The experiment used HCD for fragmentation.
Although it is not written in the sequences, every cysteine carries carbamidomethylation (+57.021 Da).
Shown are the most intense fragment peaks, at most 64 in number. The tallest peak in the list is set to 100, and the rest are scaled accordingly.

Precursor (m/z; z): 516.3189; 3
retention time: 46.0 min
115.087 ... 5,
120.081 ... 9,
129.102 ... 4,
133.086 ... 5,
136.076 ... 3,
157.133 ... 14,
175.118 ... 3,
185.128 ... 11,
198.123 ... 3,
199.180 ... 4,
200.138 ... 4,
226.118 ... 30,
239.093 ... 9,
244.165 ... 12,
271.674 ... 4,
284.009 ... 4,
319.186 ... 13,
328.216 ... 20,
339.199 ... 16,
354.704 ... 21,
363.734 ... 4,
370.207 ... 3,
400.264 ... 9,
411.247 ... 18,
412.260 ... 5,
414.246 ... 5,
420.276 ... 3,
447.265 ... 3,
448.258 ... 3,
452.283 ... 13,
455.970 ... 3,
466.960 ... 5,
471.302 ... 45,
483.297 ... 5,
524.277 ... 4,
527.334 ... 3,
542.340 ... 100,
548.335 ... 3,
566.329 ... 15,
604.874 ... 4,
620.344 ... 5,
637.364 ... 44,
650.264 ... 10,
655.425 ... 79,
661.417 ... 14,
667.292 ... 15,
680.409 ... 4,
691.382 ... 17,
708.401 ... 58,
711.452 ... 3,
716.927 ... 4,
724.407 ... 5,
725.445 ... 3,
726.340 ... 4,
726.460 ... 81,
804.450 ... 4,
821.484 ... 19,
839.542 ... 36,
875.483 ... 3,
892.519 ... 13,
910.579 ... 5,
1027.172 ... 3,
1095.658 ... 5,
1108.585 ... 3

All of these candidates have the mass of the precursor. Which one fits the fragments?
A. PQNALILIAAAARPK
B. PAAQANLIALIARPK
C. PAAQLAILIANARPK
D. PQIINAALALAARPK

PQIINAALALAARPK, option D. How many b and y ions does each candidate match? 11 for A, 4 for B, 4 for C and 25 for D.

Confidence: confident
Peak labels:
ion	m/z
y2	244.165
y3	400.264
y4	471.302
y5	542.340
y5^2+	271.674
y6	655.425
y6^2+	328.216
y7	726.460
y7^2+	363.734
y8	839.542
y8^2+	420.276
y9	910.579
y11	1095.658
y11^2+	548.335
y12^2+	604.874
y13^2+	661.417
y14^2+	725.445
b2	226.118
b3	339.199
b4	452.283
b5	566.329
b6	637.364
b7	708.401
b8	821.484
b9	892.519
y1-H2O	129.102
y14-NH3^2+	716.927
b6-NH3	620.344
b7-NH3	691.382
b8-NH3	804.450
a2	198.123
a7	680.409
internal AL-CO	157.133
internal AL	185.128
internal INAA	370.207